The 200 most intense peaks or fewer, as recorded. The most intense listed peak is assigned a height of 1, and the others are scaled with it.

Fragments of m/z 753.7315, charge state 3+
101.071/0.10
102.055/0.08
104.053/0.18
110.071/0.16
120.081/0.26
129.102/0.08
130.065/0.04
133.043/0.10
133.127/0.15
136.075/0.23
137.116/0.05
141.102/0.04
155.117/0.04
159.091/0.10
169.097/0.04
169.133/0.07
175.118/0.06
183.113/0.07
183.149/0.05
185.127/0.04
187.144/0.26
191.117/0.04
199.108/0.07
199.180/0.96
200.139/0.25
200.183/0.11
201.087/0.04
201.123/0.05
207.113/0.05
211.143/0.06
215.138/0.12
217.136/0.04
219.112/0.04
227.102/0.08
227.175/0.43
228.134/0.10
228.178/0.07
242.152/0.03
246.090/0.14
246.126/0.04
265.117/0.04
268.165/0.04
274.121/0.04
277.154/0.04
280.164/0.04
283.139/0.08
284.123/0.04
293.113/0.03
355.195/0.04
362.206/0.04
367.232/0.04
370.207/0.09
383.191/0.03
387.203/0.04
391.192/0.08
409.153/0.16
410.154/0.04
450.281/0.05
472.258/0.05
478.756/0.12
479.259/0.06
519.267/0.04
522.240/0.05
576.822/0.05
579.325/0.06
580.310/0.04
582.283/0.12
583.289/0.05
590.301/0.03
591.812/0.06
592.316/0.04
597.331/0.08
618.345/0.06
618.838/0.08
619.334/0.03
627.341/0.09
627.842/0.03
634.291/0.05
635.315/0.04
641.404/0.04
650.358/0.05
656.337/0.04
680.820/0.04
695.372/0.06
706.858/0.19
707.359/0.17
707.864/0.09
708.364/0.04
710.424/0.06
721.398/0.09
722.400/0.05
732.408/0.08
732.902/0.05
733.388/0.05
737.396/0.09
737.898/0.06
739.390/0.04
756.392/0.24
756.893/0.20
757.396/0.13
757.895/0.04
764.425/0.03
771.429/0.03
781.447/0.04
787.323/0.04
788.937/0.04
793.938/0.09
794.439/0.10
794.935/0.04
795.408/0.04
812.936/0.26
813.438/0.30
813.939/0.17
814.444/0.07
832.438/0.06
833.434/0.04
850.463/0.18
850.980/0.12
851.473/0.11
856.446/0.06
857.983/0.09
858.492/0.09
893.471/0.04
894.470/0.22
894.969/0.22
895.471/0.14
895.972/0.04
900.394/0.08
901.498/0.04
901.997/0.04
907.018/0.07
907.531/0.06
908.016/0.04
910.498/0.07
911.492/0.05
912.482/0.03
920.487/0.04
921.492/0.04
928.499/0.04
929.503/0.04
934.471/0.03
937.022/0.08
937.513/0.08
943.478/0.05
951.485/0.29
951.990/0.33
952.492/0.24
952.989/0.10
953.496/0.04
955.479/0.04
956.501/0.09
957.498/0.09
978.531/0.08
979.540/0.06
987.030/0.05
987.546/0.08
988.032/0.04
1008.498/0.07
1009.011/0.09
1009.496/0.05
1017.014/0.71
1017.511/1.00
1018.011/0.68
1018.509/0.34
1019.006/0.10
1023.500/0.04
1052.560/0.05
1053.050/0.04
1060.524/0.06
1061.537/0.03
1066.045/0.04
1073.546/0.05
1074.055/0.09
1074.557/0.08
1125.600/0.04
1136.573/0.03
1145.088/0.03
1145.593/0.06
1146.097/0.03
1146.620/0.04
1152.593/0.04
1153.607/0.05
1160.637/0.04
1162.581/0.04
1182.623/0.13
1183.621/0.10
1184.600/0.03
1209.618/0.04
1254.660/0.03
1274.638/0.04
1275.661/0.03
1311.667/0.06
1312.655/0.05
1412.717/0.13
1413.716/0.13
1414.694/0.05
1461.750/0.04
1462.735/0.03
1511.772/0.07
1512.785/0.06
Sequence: LIMNYLVTEGFKEAAEKFR
Confidence in the match: 99%
Other candidates: none close
Molecular formula: C104H163N25O29S; Monoisotopic mass: 2258.1769 Da; Precursor mass error: -1.9 ppm; From protein: Glucose-induced degradation protein 8 homolog (GID8, Q9NWU2); Residues: 32-50; Stretches of unproven order: K12-E13, K17-F18
Peak annotations:
- 102.055: E immonium
- 104.053: M immonium
- 120.081: F immonium
- 136.075: Y immonium
- 175.118: y1
- 183.113: internal VT-H2O
- 199.180: a2
- 200.183: a2 13C
- 201.087: internal EA
- 201.123: internal VT
- 227.175: b2
- 228.178: b2 13C
- 246.090: internal MN
- 277.154: internal YL
- 409.153: internal MNY
- 410.154: internal MNY 13C
- 450.281: y3
- 472.258: b4
- 522.240: internal IMNY
- 579.325: y4
- 591.812: y10^2
- 592.316: y10^2 13C
- 635.315: b5
- 650.358: y5
- 656.337: y11^2
- 706.858: y12^2
- 707.359: y12^2 13C
- 707.864: y12^2 13C2
- 708.364: y12^2 13C3
- 721.398: y6
- 722.400: y6 13C
- 756.392: y13^2
- 756.893: y13^2 13C
- 757.396: y13^2 13C2
- 757.895: y13^2 13C3
- 812.936: y14^2
- 813.438: y14^2 13C
- 813.939: y14^2 13C2
- 814.444: y14^2 13C3
- 832.438: y7-H2O
- 833.434: y7-H2O 13C
- 894.470: y15^2
- 894.969: y15^2 13C
- 895.471: y15^2 13C2
- 895.972: y15^2 13C3
- 951.485: y16^2
- 951.990: y16^2 13C
- 952.492: y16^2 13C2
- 952.989: y16^2 13C3
- 978.531: y8
- 979.540: y8 13C
- 1008.498: y17-NH3^2
- 1017.014: y17^2
- 1017.511: y17^2 13C
- 1018.011: y17^2 13C2
- 1018.509: y17^2 13C3
- 1060.524: b9-NH3
- 1061.537: b9-NH3 13C
- 1073.546: y18^2
- 1074.055: y18^2 13C
- 1074.557: y18^2 13C2
- 1125.600: y9
- 1182.623: y10
- 1183.621: y10 13C
- 1311.667: y11
- 1412.717: y12
- 1413.716: y12 13C
- 1511.772: y13
- 1512.785: y13 13C

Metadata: Species: Homo sapiens. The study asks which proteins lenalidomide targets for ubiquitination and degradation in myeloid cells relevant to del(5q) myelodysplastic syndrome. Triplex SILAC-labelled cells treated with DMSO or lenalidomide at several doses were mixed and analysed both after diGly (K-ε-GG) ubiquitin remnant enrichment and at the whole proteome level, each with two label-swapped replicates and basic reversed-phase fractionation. Experimental condition: extract: whole proteome; method: triplex SILAC (light/medium/heavy), basic reversed-phase fractionation, Q Exactive; silac mix: light lenalidomide 1 uM, medium lenalidomide 10 uM, heavy DMSO; fraction: 11. The digest was prepared with trypsin. Fragmentation was done with HCD.